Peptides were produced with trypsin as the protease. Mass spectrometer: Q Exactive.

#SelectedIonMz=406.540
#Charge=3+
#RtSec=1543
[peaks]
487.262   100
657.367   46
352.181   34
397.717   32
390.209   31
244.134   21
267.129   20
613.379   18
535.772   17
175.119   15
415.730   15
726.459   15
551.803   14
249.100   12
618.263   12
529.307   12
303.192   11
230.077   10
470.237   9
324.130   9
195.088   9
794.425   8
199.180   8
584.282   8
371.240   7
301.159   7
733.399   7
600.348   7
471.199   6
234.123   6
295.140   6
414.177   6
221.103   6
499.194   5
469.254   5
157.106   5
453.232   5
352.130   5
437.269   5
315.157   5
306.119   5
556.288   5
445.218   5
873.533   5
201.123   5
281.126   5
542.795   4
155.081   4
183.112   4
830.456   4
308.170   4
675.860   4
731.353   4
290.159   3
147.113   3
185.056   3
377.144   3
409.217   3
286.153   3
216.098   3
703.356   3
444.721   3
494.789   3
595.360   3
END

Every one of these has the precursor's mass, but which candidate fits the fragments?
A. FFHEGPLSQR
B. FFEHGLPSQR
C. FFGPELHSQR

B. Counting the matched b and y ions gives 8 for A, 13 for B and 4 for C.

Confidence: 0.99
Fragment assignments: y1 175.119 | int HG 195.088 | int SQ 216.098 | y4++ 244.134 | b4++ 281.126 | y2-NH3 286.153 | b2 295.140 | int EHG-H2O 306.119 | int HGL 308.170 | int EHG 324.130 | y3 390.209 | y7++ 397.717 | int FEH 414.177 | y8-H2O++ 453.232 | y4-H2O 469.254 | y4-NH3 470.237 | int FEHG 471.199 | y4 487.262 | y9++ 535.772 | y5 600.348 | b5 618.263 | y6 657.367 | a6 703.356 | b6 731.353 | y7 794.425